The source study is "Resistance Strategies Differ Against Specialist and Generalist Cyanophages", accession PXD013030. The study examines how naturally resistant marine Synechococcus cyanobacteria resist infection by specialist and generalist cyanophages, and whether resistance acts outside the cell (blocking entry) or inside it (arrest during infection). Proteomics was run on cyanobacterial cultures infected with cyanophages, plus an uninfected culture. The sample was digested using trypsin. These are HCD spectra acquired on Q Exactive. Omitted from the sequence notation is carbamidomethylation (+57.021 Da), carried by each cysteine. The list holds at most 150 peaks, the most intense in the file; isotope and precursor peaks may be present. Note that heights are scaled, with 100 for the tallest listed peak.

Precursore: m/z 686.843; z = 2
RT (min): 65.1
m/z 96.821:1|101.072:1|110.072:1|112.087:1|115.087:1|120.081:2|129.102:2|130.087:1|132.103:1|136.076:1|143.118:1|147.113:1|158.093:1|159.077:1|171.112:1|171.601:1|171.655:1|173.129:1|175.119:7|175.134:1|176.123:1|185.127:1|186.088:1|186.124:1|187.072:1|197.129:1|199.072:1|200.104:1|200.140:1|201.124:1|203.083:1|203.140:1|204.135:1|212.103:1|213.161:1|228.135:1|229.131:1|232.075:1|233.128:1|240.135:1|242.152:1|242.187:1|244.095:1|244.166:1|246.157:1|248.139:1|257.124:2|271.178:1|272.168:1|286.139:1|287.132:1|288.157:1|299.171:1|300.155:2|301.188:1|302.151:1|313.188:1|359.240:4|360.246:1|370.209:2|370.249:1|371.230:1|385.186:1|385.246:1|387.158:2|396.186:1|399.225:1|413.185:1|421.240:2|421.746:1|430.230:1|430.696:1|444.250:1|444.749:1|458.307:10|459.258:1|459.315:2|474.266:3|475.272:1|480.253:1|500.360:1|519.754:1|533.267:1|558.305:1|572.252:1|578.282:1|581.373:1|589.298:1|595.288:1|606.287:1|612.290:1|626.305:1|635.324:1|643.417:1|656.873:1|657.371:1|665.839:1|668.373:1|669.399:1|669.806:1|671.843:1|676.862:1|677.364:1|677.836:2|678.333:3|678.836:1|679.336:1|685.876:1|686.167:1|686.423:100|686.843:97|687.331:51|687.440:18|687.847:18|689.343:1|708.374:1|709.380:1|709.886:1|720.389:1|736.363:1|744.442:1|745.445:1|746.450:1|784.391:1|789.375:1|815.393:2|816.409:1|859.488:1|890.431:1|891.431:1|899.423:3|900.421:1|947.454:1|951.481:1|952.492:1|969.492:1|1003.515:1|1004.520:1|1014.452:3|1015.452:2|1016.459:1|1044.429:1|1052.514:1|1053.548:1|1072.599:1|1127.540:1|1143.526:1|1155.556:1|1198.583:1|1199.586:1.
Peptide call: SLSNRPEDDIAR
Confidence: 0.99
Other candidates: nothing close
Modified residues: none
Chemical formula: C55H93N19O22
Explained intensity: 35%
Backbone bonds with an ion: 8 of 11
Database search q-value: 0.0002
Neutral mass: 1371.671 Da
Stretches of unproven order: S1-L2, N4-R5, P6-E7
Ions assigned: 112.087 imm. R-NH3 | 158.093 y1-NH3 | 173.129 a2 | 175.119 y1 | 176.123 y1 iso1 | 201.124 b2 | 229.131 y2-NH3 | 246.157 y2 | 288.157 b3 | 300.155 DIA internal | 359.240 y3 | 360.246 y3 iso1 | 474.266 y4 | 475.272 y4 iso1 | 558.305 b5 | 578.282 y10-NH3 2+ | 589.298 y5 | 677.836 prec-H2O 2+ | 678.333 prec-NH3 2+ | 678.836 prec-NH3 2+ iso1 | 679.336 prec-NH3 2+ iso2 | 686.843 prec 2+ | 784.391 b7 | 815.393 y7 | 899.423 b8 | 900.421 b8 iso1 | 1014.452 b9 | 1015.452 b9 iso1 | 1016.459 b9 iso2 | 1127.540 b10 | 1155.556 y10-NH3 | 1198.583 b11 | 1199.586 b11 iso1